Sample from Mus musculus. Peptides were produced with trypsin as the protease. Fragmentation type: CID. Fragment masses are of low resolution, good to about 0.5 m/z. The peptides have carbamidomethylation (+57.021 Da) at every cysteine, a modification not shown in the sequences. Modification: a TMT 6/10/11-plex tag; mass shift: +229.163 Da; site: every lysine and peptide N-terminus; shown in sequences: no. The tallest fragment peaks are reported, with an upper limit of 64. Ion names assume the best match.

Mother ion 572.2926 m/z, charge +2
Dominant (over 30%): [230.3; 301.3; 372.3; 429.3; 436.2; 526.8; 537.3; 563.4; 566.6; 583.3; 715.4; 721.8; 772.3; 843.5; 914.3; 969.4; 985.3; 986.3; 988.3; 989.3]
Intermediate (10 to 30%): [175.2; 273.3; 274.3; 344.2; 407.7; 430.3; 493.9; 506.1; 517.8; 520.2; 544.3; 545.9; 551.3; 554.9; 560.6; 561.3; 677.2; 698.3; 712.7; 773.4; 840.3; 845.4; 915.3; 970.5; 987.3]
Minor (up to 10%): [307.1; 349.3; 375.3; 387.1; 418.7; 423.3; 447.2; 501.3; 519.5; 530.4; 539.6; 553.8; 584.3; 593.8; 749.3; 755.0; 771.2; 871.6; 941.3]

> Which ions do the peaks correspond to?
y1 +R at 175.2; y4 +PCE at 561.3; y6 +PG at 715.4; y7 +G at 772.3; y7^2 at 387.1; y8 +A at 843.5; b1 +A at 301.3; b2 +A at 372.3; b3 +G at 429.3; b5 +PG at 583.3; b7 +PC at 840.3; b8 +E at 969.4; y3-NH3 at 447.2; y4-NH3 at 544.3; y6-NH3 at 698.3; a1 at 273.3; a2 at 344.2; parent-H2O^2 at 563.4; b3 13C at 430.3; b5 13C at 584.3; y7 13C at 773.4; b8 13C at 970.5

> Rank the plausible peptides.
AAGPGPCER
Assignment confidence: firm
Alternatives: none found

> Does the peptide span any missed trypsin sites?
None were missed.

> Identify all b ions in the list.
b1, b2, b3, b5, b7 and b8.